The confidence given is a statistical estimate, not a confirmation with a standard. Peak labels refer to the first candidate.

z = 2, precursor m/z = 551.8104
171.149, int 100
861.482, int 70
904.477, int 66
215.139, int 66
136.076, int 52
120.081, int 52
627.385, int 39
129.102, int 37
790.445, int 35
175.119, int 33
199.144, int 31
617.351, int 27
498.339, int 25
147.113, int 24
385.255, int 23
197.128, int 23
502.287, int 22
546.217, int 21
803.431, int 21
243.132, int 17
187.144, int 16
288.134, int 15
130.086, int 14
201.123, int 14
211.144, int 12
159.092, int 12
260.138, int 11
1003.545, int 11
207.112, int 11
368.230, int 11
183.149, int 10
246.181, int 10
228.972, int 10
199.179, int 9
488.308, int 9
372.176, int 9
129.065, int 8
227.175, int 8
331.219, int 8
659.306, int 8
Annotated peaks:
  129.102 y1-H2O
  130.086 y1-NH3
  147.113 y1
  159.092 Imm-W
  171.149 a2
  199.144 b2
  246.181 y2
  372.176 internal EEI
  488.308 y4
  546.217 internal TWEE
  617.351 y5
  803.431 y6
  904.477 y7
  1003.545 y8
Sequences that fit:
1. VVTWEEIVK, probability 99%
PTMs: none
Precursor mass error: -0.7 ppm
Bond coverage: 7 of 8
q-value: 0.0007
Residues whose order the peaks leave open: E6-I7

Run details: Recorded for this sample: organism: Metallosphaera javensis and Candidatus Micrarchaeota ARM-1; material: whole cells; treatment: co-culture with symbiont ARM-1. The protease used was trypsin. Which instrument and fragmentation? Orbitrap Exploris 480 and HCD.